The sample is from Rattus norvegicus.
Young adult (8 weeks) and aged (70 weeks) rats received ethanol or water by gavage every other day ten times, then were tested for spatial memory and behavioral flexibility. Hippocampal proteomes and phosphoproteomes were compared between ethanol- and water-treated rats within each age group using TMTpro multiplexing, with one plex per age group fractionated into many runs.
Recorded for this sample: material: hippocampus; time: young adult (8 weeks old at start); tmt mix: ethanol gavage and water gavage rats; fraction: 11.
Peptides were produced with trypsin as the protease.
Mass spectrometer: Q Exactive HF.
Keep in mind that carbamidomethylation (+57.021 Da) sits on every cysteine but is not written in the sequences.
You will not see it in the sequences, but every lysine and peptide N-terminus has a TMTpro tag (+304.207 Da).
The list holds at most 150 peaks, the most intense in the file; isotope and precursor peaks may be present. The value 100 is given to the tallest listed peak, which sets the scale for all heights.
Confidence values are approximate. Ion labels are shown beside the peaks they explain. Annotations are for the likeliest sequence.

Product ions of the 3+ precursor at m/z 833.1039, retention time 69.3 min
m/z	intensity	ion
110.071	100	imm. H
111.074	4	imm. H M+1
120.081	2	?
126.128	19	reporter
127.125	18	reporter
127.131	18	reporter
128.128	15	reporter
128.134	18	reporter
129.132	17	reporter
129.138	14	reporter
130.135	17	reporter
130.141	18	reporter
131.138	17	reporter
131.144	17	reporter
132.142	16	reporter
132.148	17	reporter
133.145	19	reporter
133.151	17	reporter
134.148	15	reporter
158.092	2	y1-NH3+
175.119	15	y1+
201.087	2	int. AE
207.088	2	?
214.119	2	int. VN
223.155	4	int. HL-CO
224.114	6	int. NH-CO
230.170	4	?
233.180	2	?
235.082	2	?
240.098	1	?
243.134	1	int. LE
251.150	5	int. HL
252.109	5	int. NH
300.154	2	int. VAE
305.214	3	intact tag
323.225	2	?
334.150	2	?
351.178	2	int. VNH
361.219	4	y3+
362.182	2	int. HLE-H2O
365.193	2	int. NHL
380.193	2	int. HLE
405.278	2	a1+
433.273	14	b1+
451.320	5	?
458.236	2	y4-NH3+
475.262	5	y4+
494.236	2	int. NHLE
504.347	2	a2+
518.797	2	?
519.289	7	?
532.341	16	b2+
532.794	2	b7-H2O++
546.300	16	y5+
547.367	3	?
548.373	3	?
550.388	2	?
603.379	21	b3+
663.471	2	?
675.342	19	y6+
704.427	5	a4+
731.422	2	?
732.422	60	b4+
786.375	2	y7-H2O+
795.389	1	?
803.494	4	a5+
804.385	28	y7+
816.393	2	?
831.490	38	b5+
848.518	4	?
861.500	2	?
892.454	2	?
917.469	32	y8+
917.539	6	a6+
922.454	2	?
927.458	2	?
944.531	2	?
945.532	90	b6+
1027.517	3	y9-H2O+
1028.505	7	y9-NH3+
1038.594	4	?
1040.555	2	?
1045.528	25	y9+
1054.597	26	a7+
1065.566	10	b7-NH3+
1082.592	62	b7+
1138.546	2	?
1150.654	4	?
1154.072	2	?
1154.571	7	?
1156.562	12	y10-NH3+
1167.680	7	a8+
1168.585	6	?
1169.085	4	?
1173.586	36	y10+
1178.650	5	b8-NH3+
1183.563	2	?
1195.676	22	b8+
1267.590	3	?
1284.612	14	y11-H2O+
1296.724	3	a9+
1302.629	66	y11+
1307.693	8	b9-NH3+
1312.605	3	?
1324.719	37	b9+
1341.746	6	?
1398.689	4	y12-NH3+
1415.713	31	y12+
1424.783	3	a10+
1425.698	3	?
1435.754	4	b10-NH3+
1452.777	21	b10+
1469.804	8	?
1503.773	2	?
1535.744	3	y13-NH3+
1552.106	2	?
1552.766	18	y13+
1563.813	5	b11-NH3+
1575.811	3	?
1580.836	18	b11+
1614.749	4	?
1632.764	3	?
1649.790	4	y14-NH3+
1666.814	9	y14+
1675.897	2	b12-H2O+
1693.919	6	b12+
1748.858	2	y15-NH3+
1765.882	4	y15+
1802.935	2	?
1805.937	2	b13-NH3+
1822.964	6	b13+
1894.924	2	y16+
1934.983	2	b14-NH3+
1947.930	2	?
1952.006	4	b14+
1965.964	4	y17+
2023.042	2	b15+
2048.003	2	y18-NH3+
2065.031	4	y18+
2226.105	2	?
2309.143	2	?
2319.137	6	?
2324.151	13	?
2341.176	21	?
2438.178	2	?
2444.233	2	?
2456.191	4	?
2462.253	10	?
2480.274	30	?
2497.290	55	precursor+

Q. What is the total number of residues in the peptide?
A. The peptide is 19 residues long.

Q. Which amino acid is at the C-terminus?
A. Arginine, R.

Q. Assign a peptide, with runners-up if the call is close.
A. QVAEVNHLEQQLEEANSVR - 99%

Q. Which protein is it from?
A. Serine/threonine-protein kinase MRCK alpha (Cdc42bpa, O54874), residues 502 to 520.

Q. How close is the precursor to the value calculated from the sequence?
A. The calculated m/z is 833.1037, so the error is +0.2 ppm.